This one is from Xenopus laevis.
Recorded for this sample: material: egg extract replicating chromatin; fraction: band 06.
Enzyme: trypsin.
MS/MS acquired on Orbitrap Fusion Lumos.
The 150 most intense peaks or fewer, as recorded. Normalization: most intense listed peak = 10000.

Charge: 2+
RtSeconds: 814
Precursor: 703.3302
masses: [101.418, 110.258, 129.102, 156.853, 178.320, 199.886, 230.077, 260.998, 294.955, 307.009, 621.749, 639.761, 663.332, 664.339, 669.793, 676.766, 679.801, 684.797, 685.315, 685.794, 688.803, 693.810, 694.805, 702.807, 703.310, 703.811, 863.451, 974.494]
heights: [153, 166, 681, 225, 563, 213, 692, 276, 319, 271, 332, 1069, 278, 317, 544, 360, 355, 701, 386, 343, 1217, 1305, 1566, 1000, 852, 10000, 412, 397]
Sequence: DNANQSLSQAETK
Chance of being right: 90%
Could also be: none
Modified residues: none
Formula: C55H92N18O25
Error: -1.6 ppm
Matched intensity: 16%
Backbone bonds with an ion: 3 of 12
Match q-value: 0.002
Precursor neutral mass: 1404.646 Da
Order not fixed by the main ion series: D1-N2, A3-Q5, S6-L7, S8-K13
Ions assigned: 129.10: y1-H2O, 230.08: b2, 663.33: y6, 694.81: parent-NH3²⁺, 863.45: y8, 974.49: y9-NH3